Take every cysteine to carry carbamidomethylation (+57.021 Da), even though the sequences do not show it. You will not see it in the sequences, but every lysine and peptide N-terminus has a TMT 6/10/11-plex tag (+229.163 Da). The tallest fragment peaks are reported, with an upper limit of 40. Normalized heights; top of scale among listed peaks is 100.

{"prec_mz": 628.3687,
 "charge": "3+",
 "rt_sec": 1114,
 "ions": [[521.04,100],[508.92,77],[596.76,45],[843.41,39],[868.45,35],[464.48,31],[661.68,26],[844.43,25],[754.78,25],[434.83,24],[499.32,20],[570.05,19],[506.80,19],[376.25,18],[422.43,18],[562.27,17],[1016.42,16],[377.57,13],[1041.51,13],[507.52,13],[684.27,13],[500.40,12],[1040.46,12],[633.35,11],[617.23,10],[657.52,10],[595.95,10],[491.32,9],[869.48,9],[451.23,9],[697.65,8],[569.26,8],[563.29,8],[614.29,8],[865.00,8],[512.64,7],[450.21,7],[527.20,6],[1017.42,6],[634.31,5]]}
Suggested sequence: RHEQFIPIAADK
Confidence in the match: very high
Elemental formula: C80[13C]8H141N21[15N]2O22
Monoisotopic mass: 1882.0831 Da
Mass error: +0.6 ppm
Backbone bonds with an ion: 7 of 11
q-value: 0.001
Precursor neutral mass: 1882.084 Da
Assignments: y1 376.25, y2 491.32, y3 562.27, y4 633.35, y6 843.41, y6++ 422.43, b5++ 464.48, b6 1040.46, b6++ 521.04, b7++ 569.26, b9++ 661.68, b11++ 754.78, y3 M+1 563.29, y6 M+1 844.43

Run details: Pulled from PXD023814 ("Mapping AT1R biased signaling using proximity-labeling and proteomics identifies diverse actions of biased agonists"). Material from Homo sapiens was analysed. The peptides result from digestion with trypsin. Fragmentation | CID. Expect fragment mass errors of up to 0.5 m/z.